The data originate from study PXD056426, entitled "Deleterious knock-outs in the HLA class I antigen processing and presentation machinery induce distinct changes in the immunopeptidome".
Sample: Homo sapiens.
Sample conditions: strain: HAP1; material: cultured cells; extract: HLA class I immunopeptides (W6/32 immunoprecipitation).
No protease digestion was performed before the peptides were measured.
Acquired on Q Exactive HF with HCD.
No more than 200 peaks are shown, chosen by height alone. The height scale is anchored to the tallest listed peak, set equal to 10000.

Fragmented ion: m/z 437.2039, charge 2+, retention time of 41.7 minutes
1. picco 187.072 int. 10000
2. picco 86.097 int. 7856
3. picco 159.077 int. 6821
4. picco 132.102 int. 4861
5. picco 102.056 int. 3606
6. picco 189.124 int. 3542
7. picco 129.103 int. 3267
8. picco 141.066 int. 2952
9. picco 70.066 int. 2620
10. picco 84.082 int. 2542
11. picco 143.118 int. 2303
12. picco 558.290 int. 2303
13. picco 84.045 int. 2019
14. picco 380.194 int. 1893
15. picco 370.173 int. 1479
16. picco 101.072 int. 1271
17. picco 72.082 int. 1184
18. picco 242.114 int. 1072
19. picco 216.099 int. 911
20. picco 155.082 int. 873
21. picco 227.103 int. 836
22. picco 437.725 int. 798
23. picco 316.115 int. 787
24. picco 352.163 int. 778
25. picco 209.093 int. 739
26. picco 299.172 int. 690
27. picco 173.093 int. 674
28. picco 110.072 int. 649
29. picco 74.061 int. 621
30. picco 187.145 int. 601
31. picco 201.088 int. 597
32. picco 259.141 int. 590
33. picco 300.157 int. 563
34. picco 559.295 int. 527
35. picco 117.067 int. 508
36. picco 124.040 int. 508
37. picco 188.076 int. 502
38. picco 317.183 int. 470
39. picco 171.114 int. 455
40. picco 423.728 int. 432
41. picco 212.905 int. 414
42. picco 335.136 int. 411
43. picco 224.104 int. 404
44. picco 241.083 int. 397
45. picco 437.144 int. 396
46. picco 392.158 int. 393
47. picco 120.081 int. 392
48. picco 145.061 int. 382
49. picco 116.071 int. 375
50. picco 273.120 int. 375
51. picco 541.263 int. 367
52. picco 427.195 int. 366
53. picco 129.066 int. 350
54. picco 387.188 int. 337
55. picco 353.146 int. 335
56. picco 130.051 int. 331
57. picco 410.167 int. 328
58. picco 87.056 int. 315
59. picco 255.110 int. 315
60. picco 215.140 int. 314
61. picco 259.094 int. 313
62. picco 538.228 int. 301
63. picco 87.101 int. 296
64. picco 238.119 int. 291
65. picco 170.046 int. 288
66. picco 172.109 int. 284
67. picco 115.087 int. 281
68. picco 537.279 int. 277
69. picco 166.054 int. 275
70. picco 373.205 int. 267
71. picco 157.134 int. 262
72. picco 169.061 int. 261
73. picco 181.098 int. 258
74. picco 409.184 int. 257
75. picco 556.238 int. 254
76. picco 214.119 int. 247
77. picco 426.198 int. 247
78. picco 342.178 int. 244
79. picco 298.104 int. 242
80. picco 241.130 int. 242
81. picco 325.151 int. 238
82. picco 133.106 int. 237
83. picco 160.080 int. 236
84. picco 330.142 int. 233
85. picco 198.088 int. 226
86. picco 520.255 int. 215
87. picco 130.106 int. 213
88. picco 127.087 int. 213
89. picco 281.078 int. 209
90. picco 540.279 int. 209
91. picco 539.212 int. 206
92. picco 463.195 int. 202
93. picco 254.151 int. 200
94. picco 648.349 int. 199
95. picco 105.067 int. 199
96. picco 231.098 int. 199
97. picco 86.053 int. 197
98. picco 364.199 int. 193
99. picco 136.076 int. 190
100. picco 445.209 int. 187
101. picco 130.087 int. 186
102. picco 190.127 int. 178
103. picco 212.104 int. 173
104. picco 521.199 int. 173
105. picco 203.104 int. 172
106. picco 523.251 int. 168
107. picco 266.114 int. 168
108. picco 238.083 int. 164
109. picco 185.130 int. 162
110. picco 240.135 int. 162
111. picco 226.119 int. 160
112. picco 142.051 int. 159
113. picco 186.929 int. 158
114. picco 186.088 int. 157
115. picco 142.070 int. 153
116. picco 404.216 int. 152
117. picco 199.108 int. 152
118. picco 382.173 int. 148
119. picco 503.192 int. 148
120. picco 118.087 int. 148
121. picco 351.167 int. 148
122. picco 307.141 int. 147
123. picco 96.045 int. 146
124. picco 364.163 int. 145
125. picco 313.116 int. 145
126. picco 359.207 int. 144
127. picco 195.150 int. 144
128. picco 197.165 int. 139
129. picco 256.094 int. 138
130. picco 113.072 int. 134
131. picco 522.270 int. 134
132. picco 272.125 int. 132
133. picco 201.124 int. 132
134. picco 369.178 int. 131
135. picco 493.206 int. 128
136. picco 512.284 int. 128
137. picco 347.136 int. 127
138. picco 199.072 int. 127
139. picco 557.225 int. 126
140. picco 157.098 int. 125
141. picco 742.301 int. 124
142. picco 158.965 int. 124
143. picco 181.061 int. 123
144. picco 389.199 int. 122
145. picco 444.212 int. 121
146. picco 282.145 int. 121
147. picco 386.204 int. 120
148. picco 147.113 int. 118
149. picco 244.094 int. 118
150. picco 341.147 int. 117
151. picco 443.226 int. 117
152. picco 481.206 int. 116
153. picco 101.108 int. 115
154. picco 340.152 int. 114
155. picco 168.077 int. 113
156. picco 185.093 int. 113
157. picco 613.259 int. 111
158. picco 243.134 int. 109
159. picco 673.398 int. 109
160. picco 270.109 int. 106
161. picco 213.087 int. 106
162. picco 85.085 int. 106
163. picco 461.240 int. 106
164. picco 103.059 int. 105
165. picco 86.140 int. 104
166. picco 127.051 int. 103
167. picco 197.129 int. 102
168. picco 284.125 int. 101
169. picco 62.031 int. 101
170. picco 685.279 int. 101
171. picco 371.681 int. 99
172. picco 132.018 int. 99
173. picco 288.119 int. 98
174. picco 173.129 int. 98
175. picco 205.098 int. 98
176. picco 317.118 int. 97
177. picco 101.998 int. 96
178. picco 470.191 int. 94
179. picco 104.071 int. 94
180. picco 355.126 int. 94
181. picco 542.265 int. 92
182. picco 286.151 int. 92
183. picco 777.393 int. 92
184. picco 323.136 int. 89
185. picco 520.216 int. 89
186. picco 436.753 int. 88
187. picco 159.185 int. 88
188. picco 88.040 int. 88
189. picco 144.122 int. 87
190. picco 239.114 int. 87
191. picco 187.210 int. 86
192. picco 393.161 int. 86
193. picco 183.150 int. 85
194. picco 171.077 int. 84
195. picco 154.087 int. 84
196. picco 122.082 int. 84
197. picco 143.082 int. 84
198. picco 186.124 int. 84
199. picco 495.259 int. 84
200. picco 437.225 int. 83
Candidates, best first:
1. GEEPGSQGL (very strong)
Mass error: +6.5 ppm
From protein: Protein phosphatase 1G (PPM1G, O15355)
Position in protein: 178-186
Measured neutral mass: 872.393 Da
Residues the ladder does not order: G1-E2
Explained peaks: 70.066 Imm-P; 84.045 Imm-E-H2O; 86.097 Imm-L/I; 87.101 Imm-L/I iso1; 101.072 Imm-Q; 102.056 Imm-E; 103.059 Imm-E iso1; 117.067 int GS-CO; 127.051 int GS-H2O; 127.087 int PG-CO; 132.102 y1; 133.106 y1 iso1; 145.061 int GS; 155.082 int PG; 159.077 a2; 160.080 a2 iso1; 169.061 b2-H2O; 171.114 y2-H2O; 186.088 int QG; 187.072 b2; 188.076 b2 iso1; 189.124 y2; 190.127 y2 iso1; 198.088 int SQ-H2O; 199.108 int EP-CO; 209.093 int EP-H2O; 216.099 int SQ; 224.104 int PGS-H2O; 227.103 int EP; 231.098 int EE-CO; 241.083 int EE-H2O; 242.114 int PGS; 255.110 int GSQ-H2O; 259.094 int EE; 266.114 int EPG-H2O; 273.120 int GSQ; 284.125 int EPG; 288.119 a3; 298.104 b3-H2O; 299.172 y3-H2O; 300.157 y3-NH3; 316.115 b3; 317.118 b3 iso1; 317.183 y3; 330.142 int GSQG; 370.173 int PGSQ; 386.204 y4-H2O; 387.188 y4-NH3; 404.216 y4; 427.195 int PGSQG; 443.226 y5-H2O; 444.212 y5-NH3; 461.240 y5; 470.191 b5; 539.212 b6-H2O; 540.279 y6-H2O; 541.263 y6-NH3; 542.265 y6-NH3 iso1; 557.225 b6; 558.290 y6; 559.295 y6 iso1; 685.279 b7; 742.301 b8